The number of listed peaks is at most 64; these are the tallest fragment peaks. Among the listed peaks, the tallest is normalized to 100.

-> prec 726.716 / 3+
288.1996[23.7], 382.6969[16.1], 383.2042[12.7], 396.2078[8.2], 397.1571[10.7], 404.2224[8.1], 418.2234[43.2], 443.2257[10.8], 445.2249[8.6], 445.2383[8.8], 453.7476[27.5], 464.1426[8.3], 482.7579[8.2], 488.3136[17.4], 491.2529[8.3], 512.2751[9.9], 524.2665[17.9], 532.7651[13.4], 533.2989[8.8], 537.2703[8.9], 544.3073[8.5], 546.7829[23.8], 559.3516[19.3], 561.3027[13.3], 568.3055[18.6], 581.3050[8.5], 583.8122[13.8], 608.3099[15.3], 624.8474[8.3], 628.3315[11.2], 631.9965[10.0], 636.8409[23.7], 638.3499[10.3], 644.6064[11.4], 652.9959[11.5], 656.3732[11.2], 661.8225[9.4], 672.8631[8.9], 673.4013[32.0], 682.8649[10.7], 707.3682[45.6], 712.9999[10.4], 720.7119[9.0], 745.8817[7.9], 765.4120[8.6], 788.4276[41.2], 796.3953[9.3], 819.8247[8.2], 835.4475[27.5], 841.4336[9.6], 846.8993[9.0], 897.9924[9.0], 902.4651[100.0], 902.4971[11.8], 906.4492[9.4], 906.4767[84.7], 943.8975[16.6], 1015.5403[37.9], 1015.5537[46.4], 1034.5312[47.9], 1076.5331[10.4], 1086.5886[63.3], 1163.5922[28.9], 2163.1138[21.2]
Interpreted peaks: 288.1996 y(2), 418.2234 b(9)^2, 443.2257 y(8)-NH3^2, 445.2249 b(10)-NH3^2, 453.7476 b(10)^2, 488.3136 y(4), 546.7829 b(11)^2, 559.3516 y(5), 608.3099 b(6), 628.3315 y(11)-NH3^2, 636.8409 y(11)^2, 656.3732 y(6)-NH3, 673.4013 y(6), 720.7119 prec-H2O^3, 788.4276 y(7), 835.4475 b(9), 841.4336 y(16)-NH3^2, 902.4651 y(8), 906.4767 b(10), 1015.5537 y(9), 1086.5886 y(10), 1163.5922 b(12)
Peptide candidates:
* AHTLGQVGAAWALNDNATVLR	almost certain, 99%
PTMs: none
Calculated monoisotopic mass: 2177.1341 Da
Cleavages seen: 11 of 20
Protein: Vitamin B12 receptor (CCNA_01826, A0A0H3C7I0)
Residues: 404-424
Measured neutral mass: 2177.126 Da
Stretches of unproven order: A1-Q6, V7-A9, T18-V19, L20-R21

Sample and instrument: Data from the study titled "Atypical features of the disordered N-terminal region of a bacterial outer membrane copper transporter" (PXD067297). Origin (species): Caulobacter vibrioides NA1000. Sample conditions: strain: NA1000; medium: PYE. Proteins were subjected to digestion with trypsin. The instrument used was timsTOF Pro.